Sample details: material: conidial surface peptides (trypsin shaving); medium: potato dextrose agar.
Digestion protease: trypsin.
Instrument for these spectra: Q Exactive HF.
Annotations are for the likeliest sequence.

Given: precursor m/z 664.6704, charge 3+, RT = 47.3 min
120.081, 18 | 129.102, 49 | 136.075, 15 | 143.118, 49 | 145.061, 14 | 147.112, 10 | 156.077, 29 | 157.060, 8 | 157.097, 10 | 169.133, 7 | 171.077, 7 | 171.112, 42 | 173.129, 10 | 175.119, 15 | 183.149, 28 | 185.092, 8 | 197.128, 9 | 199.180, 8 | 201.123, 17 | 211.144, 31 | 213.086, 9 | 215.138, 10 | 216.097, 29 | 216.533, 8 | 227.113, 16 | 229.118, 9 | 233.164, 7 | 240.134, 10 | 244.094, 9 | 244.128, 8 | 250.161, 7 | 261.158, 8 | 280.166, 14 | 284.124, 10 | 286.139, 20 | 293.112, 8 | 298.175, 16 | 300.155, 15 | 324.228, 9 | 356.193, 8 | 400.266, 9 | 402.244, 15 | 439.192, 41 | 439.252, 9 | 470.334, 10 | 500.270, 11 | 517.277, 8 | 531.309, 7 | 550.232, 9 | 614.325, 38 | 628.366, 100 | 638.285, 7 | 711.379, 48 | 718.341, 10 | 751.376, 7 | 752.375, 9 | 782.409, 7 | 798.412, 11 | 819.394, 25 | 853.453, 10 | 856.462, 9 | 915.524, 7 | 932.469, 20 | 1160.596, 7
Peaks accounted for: 175.12 y1 +R, 402.24 y3 +NL, 517.28 y4 +D, 614.33 y5 +P, 711.38 y6 +P, 356.19 y6^2, 782.41 y7 +A, 853.45 y8 +A, 145.06 b2 +SG, 216.10 b3 +A, 240.13 internal-AAP, 120.08 imm. F
Candidate: SGALTFEKSSMAAPPDNLR
Certainty: highly likely, 90%
Precursor error: +5.6 ppm | Intensity explained: 21% | Bonds covered: 9 of 18 | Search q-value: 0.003 | Neutral mass: 1990.989 Da | Order not shown by the fragments: S1-G2, L4-M11, N17-L18
Apparently also in the isolation window: AVEYILAQPDAH, 2+, precursor 663.84. Ions: 156.08 y1, 171.11 b2, 227.11 y2, 300.16 b3, 439.19 y4, 638.29 y6, 751.38 y7